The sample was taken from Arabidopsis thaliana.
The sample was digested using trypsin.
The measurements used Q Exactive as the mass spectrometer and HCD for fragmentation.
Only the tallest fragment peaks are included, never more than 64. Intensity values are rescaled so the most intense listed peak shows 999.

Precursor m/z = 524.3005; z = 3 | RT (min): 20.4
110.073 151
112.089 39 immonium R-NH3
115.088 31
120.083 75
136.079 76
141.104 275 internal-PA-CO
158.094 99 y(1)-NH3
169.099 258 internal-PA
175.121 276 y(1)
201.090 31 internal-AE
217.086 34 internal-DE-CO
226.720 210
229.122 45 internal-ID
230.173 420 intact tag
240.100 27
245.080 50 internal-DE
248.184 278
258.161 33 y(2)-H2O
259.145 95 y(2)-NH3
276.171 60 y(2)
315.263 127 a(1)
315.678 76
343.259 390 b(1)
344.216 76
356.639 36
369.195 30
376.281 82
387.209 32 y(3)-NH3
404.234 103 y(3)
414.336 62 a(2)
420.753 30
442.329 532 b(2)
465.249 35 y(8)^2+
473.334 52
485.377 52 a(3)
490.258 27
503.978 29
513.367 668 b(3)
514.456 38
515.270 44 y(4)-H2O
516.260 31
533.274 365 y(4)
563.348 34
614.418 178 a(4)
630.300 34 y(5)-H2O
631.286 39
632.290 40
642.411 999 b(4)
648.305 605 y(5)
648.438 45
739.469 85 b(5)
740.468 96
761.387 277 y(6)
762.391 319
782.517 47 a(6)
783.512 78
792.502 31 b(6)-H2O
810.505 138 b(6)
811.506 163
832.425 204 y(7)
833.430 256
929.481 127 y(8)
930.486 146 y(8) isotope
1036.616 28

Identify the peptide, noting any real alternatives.
(tmt)-LVAEPAIDEQTR (confidence 99%)